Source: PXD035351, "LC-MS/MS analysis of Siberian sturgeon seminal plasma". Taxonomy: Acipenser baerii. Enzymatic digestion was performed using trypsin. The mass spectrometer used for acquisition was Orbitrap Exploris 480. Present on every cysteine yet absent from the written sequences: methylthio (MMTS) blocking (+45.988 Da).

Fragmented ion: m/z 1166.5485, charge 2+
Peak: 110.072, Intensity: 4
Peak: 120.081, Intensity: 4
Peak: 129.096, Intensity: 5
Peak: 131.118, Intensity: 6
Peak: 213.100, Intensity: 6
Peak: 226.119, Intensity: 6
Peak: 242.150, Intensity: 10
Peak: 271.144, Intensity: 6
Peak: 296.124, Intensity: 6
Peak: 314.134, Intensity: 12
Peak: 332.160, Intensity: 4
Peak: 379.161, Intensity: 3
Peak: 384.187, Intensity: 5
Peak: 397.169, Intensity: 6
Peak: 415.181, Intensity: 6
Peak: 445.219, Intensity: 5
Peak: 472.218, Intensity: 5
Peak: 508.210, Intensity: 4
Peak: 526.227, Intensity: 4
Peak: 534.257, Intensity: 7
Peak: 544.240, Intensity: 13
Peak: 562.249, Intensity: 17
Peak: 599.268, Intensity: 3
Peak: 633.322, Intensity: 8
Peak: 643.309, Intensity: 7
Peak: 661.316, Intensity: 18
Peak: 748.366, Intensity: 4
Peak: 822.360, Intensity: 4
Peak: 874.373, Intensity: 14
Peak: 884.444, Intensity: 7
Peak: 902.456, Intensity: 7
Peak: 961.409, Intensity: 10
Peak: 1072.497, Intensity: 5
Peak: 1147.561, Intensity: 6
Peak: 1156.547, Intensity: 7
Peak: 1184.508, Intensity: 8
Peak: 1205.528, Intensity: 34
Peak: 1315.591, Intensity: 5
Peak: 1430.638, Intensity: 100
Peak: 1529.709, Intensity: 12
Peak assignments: 110.072 Imm-H | 120.081 Imm-F | 226.119 QP internal | 242.150 b2+ | 296.124 PDT-H2O internal | 314.134 PDT internal | 332.160 PFS internal | 384.187 y3+ | 415.181 PDTT internal | 544.240 PFSPD internal | 562.249 PDTTF internal | 661.316 PDTTFV internal | 874.373 y7+ | 884.444 b8-H2O+ | 902.456 b8+ | 961.409 y8+ | 1205.528 y10+ | 1430.638 y12+ | 1529.709 y13+
Candidate: IQPDTTFVPQPFSPDMFHLD
P(correct): 90%
Runners-up: none in contention
Mass error: -2.5 ppm | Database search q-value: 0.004 | Peptide ends: one end was not made by the enzyme | Residues the ladder does not order: I1-Q2, P3-F7, P9-Q10, P11-F12, P14-F17, H18-D20